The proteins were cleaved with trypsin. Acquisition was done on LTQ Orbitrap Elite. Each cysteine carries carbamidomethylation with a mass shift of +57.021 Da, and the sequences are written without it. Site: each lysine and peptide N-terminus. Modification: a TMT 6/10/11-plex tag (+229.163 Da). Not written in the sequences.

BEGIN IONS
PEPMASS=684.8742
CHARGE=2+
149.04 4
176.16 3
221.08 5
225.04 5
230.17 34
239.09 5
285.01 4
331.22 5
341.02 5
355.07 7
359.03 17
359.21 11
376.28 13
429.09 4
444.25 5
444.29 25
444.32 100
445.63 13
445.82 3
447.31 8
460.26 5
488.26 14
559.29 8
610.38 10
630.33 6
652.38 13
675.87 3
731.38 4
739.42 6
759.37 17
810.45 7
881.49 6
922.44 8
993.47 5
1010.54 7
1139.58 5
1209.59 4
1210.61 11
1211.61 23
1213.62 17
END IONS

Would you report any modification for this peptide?
Modifications to report: none.

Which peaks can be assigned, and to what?
376.28	y1 +K
447.31	y2 +A
610.38	y3 +Y
739.42	y4 +E
810.45	y5 +A
881.49	y6 +A
1010.54	y7 +E
359.21	b1 +E
488.26	b2 +E
559.29	b3 +A
630.33	b4 +A
759.37	b5 +E
922.44	b6 +Y
993.47	b7 +A
331.22	a1
460.26	a2
731.38	a5
675.87	p-18^2
230.17	whole tag

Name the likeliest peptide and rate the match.
EEAAEYAK, 0.99

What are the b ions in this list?
b1, b2, b3, b4, b5, b6 and b7.